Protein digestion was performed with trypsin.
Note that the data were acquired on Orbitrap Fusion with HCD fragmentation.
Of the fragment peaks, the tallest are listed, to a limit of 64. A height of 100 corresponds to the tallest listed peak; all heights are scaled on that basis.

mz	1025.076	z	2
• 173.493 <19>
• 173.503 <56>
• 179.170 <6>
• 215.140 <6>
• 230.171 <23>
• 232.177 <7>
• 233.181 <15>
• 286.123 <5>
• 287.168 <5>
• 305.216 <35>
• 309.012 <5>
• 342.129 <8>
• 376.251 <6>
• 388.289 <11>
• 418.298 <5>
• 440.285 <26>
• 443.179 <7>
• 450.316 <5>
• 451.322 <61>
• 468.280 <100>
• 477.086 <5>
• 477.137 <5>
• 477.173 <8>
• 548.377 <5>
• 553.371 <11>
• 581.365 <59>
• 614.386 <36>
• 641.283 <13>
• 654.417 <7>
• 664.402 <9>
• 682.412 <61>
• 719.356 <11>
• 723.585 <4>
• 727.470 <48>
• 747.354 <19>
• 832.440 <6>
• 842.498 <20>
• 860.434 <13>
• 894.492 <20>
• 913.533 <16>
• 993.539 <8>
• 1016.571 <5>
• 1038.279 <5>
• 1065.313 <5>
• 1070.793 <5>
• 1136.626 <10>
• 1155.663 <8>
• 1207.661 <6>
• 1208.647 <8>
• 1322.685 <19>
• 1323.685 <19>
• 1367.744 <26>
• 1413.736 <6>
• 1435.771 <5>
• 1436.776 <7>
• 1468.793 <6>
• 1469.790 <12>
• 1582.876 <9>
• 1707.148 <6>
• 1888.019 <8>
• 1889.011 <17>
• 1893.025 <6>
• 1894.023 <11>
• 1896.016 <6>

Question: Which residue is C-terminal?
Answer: K (lysine).

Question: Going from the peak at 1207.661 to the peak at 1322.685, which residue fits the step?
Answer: Gap of 115.024 observed, consistent with residue mass 115.027 for aspartate (D).

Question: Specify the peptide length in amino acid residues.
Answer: A total of 12 residues.

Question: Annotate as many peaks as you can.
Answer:
ion	m/z
y1	451.322
y2	614.386
y3	727.470
y4	842.498
y5	913.533
y7	1155.663
y9	1367.744
y10	1468.793
b1	468.280
b2	581.365
b3	682.412
b5	894.492
b7	1136.626
b8	1207.661
b9	1322.685
b10	1435.771
b3-18	664.402
a1	440.285
a2	553.371
a3	654.417
precursor-17(2+)	1016.571
int. IT	215.140
int. PDQ(deam)	342.129
int. TPDQ(deam)	443.179
int. PDQ(deam)LAD	641.283
whole tag	305.216
b9 M+1	1323.685
b10 M+1	1436.776

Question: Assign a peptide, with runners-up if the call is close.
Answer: {"(tmtpro)-YITPDQ(deam)LADLYK(tmtpro)": "95%"}

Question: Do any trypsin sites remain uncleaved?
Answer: None.